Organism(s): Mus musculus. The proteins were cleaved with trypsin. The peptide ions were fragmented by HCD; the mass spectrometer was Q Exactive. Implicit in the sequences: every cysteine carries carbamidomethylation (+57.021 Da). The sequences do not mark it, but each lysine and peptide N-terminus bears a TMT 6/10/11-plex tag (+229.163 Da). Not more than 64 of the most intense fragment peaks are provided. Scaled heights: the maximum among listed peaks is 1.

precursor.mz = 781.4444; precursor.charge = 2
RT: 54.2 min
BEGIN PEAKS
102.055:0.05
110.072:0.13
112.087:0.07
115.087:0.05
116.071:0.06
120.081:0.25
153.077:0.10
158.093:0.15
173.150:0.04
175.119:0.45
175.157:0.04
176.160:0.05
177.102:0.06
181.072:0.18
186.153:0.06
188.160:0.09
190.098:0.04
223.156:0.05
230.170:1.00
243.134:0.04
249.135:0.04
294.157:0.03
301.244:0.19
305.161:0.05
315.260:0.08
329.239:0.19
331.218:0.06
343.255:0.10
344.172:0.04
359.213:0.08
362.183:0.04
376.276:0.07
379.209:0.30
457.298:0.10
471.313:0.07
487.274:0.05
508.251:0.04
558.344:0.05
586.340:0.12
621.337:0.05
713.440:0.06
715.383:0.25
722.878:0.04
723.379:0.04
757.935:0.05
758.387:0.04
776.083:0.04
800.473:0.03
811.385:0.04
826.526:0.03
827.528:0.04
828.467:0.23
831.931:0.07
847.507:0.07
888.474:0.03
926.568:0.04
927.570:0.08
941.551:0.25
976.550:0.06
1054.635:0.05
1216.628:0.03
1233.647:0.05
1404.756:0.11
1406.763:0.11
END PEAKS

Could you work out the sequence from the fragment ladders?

The precursor ion at m/z 781.4444 carries charge 2+, so its neutral mass is 1560.874 Da.

The y ladder begins at 19.018 (water plus a proton) and is read from the C-terminus:
y1 175.119: +156.101 = R
y3 379.209: +204.090 = a gap that fits F + G (order open)
y4 508.251: +129.042 = E
y5 621.337: +113.086 = L/I
y7 847.507: +226.170 = perhaps L/I + L/I
y8 976.550: +129.043 = E
y10 1233.647: +257.097 = a gap that fits A + W, or C(+57.02) + P, or E + Q (order open)
Remainder from the last y ion to MH+: 328.23 = V with the terminal +229.16

Reading from the N-terminal end, the b series starts at a proton (1.007):
b1 329.239: +328.232 = V with the terminal +229.16
b2 457.298: +128.059 = Q
b3 586.340: +129.042 = E
b4 715.383: +129.043 = E
b5 828.467: +113.084 = L/I
b6 941.551: +113.084 = L/I
b7 1054.635: +113.084 = L/I

Result: VQEELLLE(204.090 Da)R, incomplete where a mass is shown. Each L may be isoleucine.

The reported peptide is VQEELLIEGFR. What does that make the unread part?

The gap of 204.090 is GF, calculated 204.090.
The whole peptide comes to 1560.871 Da, against 1560.874 measured.

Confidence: 99%
Labelled peaks: imm. E at 102.055, imm. R-NH3 at 112.087, imm. F at 120.081, y1-NH3 at 158.093, y1 at 175.119, intact tag at 230.170, internal EL at 243.134, a1 at 301.244, y2-NH3 at 305.161, b1 at 329.239, y3-NH3 at 362.183, y3 at 379.209, b2 at 457.298, y4 at 508.251, a3 at 558.344, b3 at 586.340, y5 at 621.337, b4 at 715.383, a5 at 800.473, b5 at 828.467, y7 at 847.507, b6 at 941.551, y8 at 976.550, b7 at 1054.635, y10-NH3 at 1216.628, y10 at 1233.647